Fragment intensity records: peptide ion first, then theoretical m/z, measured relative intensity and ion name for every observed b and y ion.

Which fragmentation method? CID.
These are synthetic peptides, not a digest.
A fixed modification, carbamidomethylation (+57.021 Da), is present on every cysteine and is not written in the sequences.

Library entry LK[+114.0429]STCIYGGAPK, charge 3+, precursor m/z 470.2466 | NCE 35
147.113	1	y_1
244.166	4	y_2
272.658	3	b_4^2+
296.658	45	y_6^2+
315.203	2	y_3
352.673	12	b_5^2+
353.200	17	y_7^2+
356.229	4	b_2
372.224	13	y_4
409.215	63	b_6^2+
429.246	65	y_5
433.215	4	y_8^2+
443.261	2	b_3
490.747	25	b_7^2+
519.258	11	b_8^2+
527.255	5	y_10^2+
544.309	2	b_4
547.769	4	b_9^2+
583.287	4	b_10^2+
592.309	100	y_6
631.814	4	b_11^2+
648.324	4	y_11^2+
704.340	32	b_5
705.393	24	y_7
817.424	22	b_6

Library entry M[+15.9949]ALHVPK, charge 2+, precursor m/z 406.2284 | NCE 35
147.113	10	y_1
219.080	19	b_2
240.650	2	y_4^2+
244.166	90	y_2
297.192	4	y_5^2+
332.164	19	b_3
333.176	5	b_6^2+
343.234	36	y_3
469.223	37	b_4
480.293	30	y_4
568.291	100	b_5
593.377	44	y_5
664.414	12	y_6
665.344	15	b_6

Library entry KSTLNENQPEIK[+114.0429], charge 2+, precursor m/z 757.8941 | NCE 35
261.156	30	y_1
317.182	1	b_3
374.240	25	y_2
430.266	3	b_4
486.243	4	y_7^2+
503.282	2	y_3
543.265	2	y_8^2+
544.309	2	b_5
571.278	2	b_10^2+
599.807	3	y_9^2+
600.335	100	y_4
627.820	3	b_11^2+
650.331	1	y_10^2+
673.352	7	b_6
693.847	4	y_11^2+
728.394	3	y_5
787.394	7	b_7
842.437	7	y_6
915.453	71	b_8
971.479	4	y_7
1012.506	3	b_9
1085.522	8	y_8
1141.548	25	b_10
1198.606	1	y_9
1254.632	61	b_11
1299.654	2	y_10
1386.686	3	y_11

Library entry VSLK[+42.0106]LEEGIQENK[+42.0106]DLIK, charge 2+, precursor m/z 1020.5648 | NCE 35
373.281	3	y_3
449.748	2	b_8^2+
470.297	10	b_4
488.308	19	y_4
515.282	1	y_8^2+
583.381	19	b_5
634.840	3	b_11^2+
658.413	15	y_5
664.856	2	y_11^2+
691.862	5	b_12^2+
712.424	11	b_6
772.456	39	y_6
776.914	4	b_13^2+
785.920	2	y_13^2+
834.428	14	b_14^2+
841.467	29	b_7
870.973	22	y_14^2+
890.970	11	b_15^2+
898.488	21	b_8
901.499	59	y_7
927.515	10	y_15^2+
947.512	7	b_16^2+
971.031	1	y_16^2+
1011.572	83	b_9
1029.557	32	y_8
1139.631	24	b_10
1142.642	24	y_9
1199.663	100	y_10
1268.673	25	b_11
1328.706	55	y_11
1382.716	5	b_12
1457.748	64	y_12
1552.822	24	b_13
1570.832	58	y_13
1667.849	9	b_14
1740.938	2	y_14
1780.933	12	b_15
1894.017	25	b_16

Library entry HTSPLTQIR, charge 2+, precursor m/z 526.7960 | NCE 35
239.114	36	b_2
364.227	9	y_6^2+
727.446	45	y_6
814.478	100	y_7
915.526	27	y_8

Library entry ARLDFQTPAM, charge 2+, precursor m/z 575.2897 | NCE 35
221.095	3	y_2
318.148	65	y_3
341.230	1	b_3
416.719	1	b_7^2+
419.196	23	y_4
456.257	13	b_4
465.246	5	b_8^2+
500.764	32	b_9^2+
547.254	11	y_5
603.325	4	b_5
694.323	2	y_6
731.383	26	b_6
832.431	100	b_7
922.434	2	y_8
1000.521	12	b_9

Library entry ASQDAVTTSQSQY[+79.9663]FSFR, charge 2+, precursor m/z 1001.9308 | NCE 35
322.187	3	y_2
402.162	6	b_4
409.219	12	y_3
473.199	7	b_5
556.288	27	y_4
572.267	18	b_6
615.253	7	y_9^2+
665.777	2	y_10^2+
673.315	8	b_7
716.301	4	y_11^2+
765.835	4	y_12^2+
774.363	9	b_8
799.317	24	y_5
801.353	8	y_13^2+
858.867	6	y_14^2+
861.395	17	b_9
922.896	12	y_15^2+
927.376	16	y_6
966.412	16	y_16^2+
989.453	23	b_10
1014.408	46	y_7
1076.485	8	b_11
1142.467	13	y_8
1204.544	12	b_12
1229.499	71	y_9
1330.546	45	y_10
1431.594	100	y_11
1447.574	14	b_13
1530.662	18	y_12
1594.642	11	b_14
1601.700	7	y_13
1681.674	6	b_15
1716.727	3	y_14
1828.743	7	b_16

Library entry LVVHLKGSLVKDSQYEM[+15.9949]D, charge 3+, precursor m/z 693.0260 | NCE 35
213.160	8	b_2
281.080	3	y_2
312.228	3	b_3
374.247	8	b_7^2+
410.123	3	y_3
417.763	5	b_8^2+
449.287	8	b_4
474.305	16	b_9^2+
516.203	3	y_8^2+
523.840	26	b_10^2+
562.371	21	b_5
565.737	16	y_9^2+
573.186	13	y_4
587.887	76	b_11^2+
622.279	21	y_10^2+
645.401	53	b_12^2+
665.795	100	y_11^2+
747.488	8	b_7
752.946	8	b_14^2+
758.353	8	y_13^2+
788.277	11	y_6
814.895	21	y_14^2+
834.520	21	b_8
883.425	47	y_15^2+
898.999	24	b_16^2+
903.304	21	y_7
932.959	92	y_16^2+
947.604	11	b_9
972.517	3	b_17^2+
982.493	3	y_17^2+
1031.399	16	y_8
1046.672	21	b_10
1130.467	5	y_9

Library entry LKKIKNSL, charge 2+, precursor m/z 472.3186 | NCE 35
219.134	4	y_2
242.186	29	b_2
306.234	2	b_5^2+
333.177	8	y_3
351.729	7	y_6^2+
363.255	8	b_6^2+
370.281	9	b_3
406.771	38	b_7^2+
415.777	100	y_7^2+
461.272	15	y_4
483.365	10	b_4
574.356	26	y_5
611.460	6	b_5
702.451	90	y_6
725.503	2	b_6
812.535	1	b_7
830.546	4	y_7

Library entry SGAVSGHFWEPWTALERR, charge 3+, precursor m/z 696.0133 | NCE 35
216.098	4	b_3
287.177	3	y_4^2+
315.166	2	b_4
331.220	2	y_2
402.198	1	b_5
514.785	12	y_8^2+
573.347	2	y_4
578.265	2	b_11^2+
579.307	5	y_9^2+
596.279	5	b_7
644.384	2	y_5
671.304	2	b_12^2+
672.346	18	y_10^2+
743.347	4	b_8
745.881	32	y_11^2+
813.889	1	b_15^2+
814.410	23	y_12^2+
842.921	42	y_13^2+
878.410	4	b_16^2+
886.437	100	y_14^2+
929.426	2	b_9
931.511	1	y_7
935.971	11	y_15^2+
956.460	5	b_17^2+
971.490	4	y_16^2+
1028.564	1	y_8
1058.469	6	b_10
1755.812	2	b_16

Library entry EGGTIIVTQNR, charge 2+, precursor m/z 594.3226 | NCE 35
175.119	4	y_1
187.071	1	b_2
289.162	10	y_2
309.172	9	y_5^2+
345.140	4	b_4
365.714	1	y_6^2+
417.220	16	y_3
422.256	22	y_7^2+
458.225	14	b_5
472.780	4	y_8^2+
501.291	11	y_9^2+
518.268	79	y_4
529.801	5	y_10^2+
571.309	16	b_6
617.337	88	y_5
670.377	14	b_7
730.421	100	y_6
771.425	5	b_8
843.505	20	y_7
899.483	6	b_9
944.552	2	y_8
1013.526	4	b_10

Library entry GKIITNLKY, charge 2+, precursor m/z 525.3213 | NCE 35
182.081	20	y_1
186.124	43	b_2
257.173	1	b_5^2+
269.155	2	y_4^2+
299.208	39	b_3
310.176	28	y_2
370.737	1	b_7^2+
412.292	79	b_4
423.260	14	y_3
432.763	3	y_7^2+
434.784	25	b_8^2+
496.811	16	y_8^2+
513.340	21	b_5
537.303	14	y_4
627.382	6	b_6
638.351	63	y_5
740.466	56	b_7
751.435	89	y_6
864.519	100	y_7
868.561	44	b_8